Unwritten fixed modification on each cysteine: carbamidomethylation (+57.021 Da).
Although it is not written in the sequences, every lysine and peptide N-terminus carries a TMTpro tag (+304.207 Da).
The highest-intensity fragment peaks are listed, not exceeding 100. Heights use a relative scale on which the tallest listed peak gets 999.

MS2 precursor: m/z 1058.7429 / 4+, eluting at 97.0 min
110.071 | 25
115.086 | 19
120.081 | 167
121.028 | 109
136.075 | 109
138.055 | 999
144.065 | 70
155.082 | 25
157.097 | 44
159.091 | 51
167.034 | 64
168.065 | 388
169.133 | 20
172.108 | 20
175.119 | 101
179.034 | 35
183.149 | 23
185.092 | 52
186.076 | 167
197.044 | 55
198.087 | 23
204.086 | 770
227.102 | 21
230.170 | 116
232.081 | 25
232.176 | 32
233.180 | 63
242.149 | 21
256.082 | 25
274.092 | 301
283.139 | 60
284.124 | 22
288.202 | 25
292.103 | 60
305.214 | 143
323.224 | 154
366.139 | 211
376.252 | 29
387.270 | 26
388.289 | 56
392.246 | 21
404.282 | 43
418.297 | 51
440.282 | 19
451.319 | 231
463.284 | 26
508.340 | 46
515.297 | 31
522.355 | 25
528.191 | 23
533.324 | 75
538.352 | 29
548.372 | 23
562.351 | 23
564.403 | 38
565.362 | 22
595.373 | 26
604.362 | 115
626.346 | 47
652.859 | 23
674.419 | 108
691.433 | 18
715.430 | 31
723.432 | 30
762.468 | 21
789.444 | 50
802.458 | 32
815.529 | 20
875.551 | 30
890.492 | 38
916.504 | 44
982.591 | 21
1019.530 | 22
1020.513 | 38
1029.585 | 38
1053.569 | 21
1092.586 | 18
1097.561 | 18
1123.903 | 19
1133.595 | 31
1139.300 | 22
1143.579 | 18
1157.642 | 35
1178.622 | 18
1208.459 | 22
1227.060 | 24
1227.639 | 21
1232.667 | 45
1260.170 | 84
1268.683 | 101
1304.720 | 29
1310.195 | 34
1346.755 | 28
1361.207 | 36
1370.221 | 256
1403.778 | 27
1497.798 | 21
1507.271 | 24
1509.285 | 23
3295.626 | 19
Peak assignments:
120.081,imm. F
138.055,oxonium HexNAc fragment
144.065,oxonium HexNAc fragment
168.065,oxonium HexNAc-2H2O
175.119,y1
186.076,oxonium HexNAc-H2O
204.086,oxonium HexNAc
242.149,internal LQ
284.124,internal DAP
305.214,tag ion
366.139,oxonium HexHexNAc
387.270,y3
418.297,b1
528.191,oxonium Hex2HexNAc
533.324,b2
604.362,b3
674.419,y6
789.444,y7
802.458,b5
890.492,y8
916.504,b6
1019.530,y9
1029.585,b7
1157.642,b8
1268.683,Y0^2
1304.720,b9
1370.221,Y1^2
1403.778,b10
Match: LDAPTNLQFVNETDSTVLVR with an N-glycan of about 1696 Da, composition not settled
Probability correct: 0.90
Next best: none
Neutral mass: 4230.942 Da

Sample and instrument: Taxonomy: Homo sapiens. Proteolysis was carried out with trypsin. Mass spectrometer: Orbitrap Exploris 480. Fragmentation method: HCD.